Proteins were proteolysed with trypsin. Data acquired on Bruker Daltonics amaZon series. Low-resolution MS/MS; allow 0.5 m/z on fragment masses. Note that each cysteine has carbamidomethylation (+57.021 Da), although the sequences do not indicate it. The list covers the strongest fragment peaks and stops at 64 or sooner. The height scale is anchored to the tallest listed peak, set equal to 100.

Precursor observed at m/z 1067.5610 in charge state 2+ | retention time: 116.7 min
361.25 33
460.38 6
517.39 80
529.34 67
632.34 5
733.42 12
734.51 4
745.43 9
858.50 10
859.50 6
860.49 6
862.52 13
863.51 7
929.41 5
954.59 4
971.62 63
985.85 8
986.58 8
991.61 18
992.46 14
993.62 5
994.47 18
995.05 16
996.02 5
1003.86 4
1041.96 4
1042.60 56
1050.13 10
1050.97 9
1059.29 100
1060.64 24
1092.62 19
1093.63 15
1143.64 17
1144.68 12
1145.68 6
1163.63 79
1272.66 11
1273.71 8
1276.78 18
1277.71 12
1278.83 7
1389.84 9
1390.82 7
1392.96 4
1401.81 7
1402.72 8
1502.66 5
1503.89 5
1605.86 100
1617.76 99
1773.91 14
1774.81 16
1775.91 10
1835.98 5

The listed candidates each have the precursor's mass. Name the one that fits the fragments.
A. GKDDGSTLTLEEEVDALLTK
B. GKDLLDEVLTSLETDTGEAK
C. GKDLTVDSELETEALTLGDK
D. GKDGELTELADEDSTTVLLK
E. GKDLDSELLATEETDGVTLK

Option E. Compare the matched b and y ions: 4 for A, 4 for B, 3 for C, 1 for D and 25 for E.

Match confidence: 0.99
Matched peaks: y3 at 361.25, y4 at 460.38, y5 at 517.39, y6 at 632.34, y7 at 733.42, y8 at 862.52, y9 at 991.61, y10 at 1092.62, y11 at 1163.63, y12 at 1276.78, y13 at 1389.84, y15 at 1605.86, b5 at 529.34, b7 at 745.43, b8 at 858.50, b9 at 971.62, b10 at 1042.60, b11 at 1143.64, b12 at 1272.66, b13 at 1401.81, b14 at 1502.66, b15 at 1617.76, b17 at 1773.91, b19++ at 994.47, b9-NH3 at 954.59, y7 isotope at 734.51, b8 isotope at 859.50, y8 isotope at 863.51, y9 isotope at 992.46, y10 isotope at 1093.63, b11 isotope at 1144.68, b12 isotope at 1273.71, y12 isotope at 1277.71, y13 isotope at 1390.82, b13 isotope at 1402.72, b17 isotope at 1774.81